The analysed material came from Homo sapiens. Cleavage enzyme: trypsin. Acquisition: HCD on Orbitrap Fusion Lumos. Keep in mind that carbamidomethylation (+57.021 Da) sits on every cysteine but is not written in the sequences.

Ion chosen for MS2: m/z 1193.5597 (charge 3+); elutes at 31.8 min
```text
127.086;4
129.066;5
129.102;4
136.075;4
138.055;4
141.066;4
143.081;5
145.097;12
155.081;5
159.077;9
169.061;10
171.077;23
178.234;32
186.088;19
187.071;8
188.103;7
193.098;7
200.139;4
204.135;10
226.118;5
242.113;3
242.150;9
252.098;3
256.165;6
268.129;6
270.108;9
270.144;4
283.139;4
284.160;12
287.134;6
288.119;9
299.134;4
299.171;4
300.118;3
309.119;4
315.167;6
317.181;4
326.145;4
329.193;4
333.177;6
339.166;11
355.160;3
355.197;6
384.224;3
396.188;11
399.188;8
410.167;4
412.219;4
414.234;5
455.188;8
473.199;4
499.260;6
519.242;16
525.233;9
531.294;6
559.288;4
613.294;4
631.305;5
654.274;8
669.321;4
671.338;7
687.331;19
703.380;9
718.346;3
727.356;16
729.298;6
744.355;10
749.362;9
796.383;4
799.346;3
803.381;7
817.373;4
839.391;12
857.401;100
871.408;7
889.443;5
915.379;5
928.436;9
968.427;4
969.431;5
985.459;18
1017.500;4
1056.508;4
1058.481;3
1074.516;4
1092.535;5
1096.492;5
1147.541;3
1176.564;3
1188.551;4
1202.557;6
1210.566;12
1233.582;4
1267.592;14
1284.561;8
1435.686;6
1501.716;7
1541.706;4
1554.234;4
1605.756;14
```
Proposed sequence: no confident match
Neutral mass: 3577.657 Da